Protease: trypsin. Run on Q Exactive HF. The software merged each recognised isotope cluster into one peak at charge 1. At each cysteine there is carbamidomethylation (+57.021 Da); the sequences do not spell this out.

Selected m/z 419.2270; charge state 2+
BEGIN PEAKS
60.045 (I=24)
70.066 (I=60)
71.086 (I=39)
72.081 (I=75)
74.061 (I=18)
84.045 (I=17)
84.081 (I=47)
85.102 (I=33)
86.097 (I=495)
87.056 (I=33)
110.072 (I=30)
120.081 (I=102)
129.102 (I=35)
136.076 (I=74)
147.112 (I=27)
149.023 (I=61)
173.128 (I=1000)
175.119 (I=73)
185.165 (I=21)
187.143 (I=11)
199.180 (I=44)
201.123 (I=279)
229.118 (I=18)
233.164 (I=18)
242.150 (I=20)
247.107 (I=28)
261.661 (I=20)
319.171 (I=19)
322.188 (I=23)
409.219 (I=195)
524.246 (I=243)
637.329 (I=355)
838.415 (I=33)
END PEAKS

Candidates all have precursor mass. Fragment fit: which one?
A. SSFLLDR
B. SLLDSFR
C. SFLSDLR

B, that is, SLLDSFR.

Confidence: 99%
Explained peaks:
mz,ion
173.128,a2
86.097,immonium L/I
637.329,y5
201.123,b2
524.246,y4
409.219,y3
120.081,immonium F
175.119,y1
60.045,a1
322.188,y2
319.171,y5++
229.118,int. LD